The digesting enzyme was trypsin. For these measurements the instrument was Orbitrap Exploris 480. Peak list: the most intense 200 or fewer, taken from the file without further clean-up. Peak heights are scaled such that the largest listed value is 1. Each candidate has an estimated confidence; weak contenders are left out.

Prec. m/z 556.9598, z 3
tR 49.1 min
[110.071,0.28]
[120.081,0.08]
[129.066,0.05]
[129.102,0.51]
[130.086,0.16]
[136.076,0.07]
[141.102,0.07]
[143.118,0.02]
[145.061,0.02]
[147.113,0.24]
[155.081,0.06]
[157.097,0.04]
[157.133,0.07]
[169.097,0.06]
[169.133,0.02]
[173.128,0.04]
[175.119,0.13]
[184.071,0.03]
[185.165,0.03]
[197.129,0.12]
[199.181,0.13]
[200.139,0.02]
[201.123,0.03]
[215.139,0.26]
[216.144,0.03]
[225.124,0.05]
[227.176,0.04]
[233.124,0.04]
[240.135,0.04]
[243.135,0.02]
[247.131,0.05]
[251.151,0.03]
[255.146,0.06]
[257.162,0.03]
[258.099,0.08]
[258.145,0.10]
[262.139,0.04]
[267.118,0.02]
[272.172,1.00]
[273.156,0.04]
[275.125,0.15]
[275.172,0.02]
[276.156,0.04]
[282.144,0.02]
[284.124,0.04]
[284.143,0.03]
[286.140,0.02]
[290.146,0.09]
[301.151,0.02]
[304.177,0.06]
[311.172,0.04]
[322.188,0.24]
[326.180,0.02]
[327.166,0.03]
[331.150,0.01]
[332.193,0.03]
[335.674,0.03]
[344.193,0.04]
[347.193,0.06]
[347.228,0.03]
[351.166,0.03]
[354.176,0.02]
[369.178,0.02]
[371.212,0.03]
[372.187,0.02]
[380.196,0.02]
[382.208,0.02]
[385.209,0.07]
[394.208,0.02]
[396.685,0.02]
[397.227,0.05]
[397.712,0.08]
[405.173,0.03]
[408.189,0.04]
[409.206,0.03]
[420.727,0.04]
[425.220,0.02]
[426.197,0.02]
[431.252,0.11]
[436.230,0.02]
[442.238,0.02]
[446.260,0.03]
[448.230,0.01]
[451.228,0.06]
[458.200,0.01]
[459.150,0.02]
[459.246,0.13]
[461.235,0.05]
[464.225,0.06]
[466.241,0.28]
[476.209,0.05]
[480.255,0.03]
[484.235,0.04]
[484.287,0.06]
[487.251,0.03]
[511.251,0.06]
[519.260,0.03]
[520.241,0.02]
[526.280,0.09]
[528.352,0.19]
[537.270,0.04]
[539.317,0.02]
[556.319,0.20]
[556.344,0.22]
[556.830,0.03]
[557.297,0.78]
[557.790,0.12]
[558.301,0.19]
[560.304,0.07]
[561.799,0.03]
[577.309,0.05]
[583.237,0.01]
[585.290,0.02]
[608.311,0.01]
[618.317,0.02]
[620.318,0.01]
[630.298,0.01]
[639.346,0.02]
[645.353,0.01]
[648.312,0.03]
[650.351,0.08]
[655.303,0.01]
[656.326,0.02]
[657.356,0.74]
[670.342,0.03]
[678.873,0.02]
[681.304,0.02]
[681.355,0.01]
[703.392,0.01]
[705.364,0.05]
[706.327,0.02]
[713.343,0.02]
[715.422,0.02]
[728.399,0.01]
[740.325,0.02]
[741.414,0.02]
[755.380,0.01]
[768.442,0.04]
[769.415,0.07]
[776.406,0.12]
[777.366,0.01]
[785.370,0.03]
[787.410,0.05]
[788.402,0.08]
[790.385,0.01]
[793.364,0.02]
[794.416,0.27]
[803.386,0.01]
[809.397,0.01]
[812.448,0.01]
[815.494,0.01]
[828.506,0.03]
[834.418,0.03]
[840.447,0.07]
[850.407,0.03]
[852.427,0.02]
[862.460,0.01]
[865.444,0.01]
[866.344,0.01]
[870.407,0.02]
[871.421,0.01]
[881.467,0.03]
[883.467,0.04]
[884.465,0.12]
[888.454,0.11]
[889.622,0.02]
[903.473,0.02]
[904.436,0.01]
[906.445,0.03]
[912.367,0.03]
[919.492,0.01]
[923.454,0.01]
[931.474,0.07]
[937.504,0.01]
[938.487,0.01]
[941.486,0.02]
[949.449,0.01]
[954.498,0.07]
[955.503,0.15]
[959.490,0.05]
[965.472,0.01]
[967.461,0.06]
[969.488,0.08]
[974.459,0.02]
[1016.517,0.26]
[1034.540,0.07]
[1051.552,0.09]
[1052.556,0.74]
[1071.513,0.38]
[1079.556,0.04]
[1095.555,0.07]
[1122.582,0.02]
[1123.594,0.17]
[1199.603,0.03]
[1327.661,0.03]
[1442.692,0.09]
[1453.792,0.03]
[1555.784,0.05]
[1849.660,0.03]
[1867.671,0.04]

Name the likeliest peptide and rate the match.
1. ILDGAKPADMPVEGQK: 99%

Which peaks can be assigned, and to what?
y1-H2O (129.102); y1-NH3 (130.086); y1 (147.113); a2 (199.181); b2 (227.176); y2-H2O (257.162); y2-NH3 (258.145); y2 (275.172); y3 (332.193); y4 (461.235); y15+++ (519.260); y5 (560.304); y6-H2O (639.346); y6 (657.356); y14-NH3++ (713.343); y7 (788.402); b9 (881.467); y9 (974.459); y10 (1071.513); y11 (1199.603); y13 (1327.661); y14 (1442.692); y15 (1555.784)